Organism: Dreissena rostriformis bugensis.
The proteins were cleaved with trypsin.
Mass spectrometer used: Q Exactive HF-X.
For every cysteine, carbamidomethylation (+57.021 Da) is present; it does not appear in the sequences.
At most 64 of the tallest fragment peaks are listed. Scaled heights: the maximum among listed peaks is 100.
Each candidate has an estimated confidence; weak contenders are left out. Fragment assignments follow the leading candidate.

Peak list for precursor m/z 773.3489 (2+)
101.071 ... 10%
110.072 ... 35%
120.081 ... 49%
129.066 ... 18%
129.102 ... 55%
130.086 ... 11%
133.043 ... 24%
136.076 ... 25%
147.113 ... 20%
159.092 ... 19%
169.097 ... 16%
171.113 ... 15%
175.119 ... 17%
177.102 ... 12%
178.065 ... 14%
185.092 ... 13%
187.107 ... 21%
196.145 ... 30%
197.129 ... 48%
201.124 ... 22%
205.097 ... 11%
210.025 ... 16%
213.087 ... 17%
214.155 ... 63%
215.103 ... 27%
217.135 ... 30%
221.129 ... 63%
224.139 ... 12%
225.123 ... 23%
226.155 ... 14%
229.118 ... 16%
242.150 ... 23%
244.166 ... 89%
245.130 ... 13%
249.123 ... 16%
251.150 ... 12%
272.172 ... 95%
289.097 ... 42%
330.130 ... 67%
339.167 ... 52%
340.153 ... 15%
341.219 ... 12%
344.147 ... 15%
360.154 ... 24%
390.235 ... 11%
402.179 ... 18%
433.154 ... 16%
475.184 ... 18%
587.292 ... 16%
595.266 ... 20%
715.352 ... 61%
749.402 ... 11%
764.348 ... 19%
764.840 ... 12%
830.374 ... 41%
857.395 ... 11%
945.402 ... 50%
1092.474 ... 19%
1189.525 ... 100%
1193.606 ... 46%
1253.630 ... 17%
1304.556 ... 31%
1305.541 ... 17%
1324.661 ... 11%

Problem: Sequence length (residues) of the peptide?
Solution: Number of residues: 13.

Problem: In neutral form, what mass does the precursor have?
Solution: By the relation M = (m/z − 1.00728) × 2, M is 1544.683 Da.

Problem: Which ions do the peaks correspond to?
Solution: y1 (175.119); y2 (272.172); y4 (587.292); y6 (715.352); y7 (830.374); y8 (945.402); y9 (1092.474); y10 (1189.525); y10++ (595.266); y11 (1304.556); b2 (242.150); b2-H2O (224.139); b2-NH3 (225.123); b3-H2O (339.167); b3-NH3 (340.153); a1 (101.071); a2 (214.155); prec-H2O++ (764.348); prec-NH3++ (764.840); int(GA) (129.066); int(DP-CO) (185.092); int(ID-CO) (201.124); int(DP) (213.087); int(PF-CO) (217.135); int(ID) (229.118); int(PF) (245.130); int(DPF) (360.154); int(DPFD) (475.184); immonium F (120.081); immonium W (159.092)

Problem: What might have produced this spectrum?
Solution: QIDPFDDGAWEPR, high

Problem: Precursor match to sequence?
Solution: m/z (calc) = 773.3521; error = -4.1 ppm.